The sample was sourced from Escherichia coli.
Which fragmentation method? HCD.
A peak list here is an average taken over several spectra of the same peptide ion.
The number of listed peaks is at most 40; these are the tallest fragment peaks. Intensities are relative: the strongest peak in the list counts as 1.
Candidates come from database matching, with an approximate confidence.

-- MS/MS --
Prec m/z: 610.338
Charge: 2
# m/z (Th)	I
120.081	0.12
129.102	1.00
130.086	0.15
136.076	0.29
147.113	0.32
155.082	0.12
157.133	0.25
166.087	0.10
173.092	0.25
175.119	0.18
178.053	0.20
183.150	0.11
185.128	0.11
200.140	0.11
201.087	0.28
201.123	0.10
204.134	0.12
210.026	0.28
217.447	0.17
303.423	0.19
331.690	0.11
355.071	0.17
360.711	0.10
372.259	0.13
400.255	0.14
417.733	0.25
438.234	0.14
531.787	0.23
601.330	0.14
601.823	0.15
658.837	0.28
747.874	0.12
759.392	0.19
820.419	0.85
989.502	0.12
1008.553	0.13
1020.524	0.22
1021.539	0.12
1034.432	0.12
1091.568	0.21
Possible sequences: {"KASIPEGVW[Trp->Kynurenin]TK": "99%"}
Formula: C55H90N14O17
Protein's organism: Escherichia coli
Annotation:
129.10 y1-H2O
130.09 y1-NH3
147.11 y1
200.14 b2
372.26 a4
400.26 b4
438.23 y3
601.33 p-H2O++
601.82 p-NH3++
820.42 y7
1020.52 y9
1021.54 y9 iso1
1091.57 y10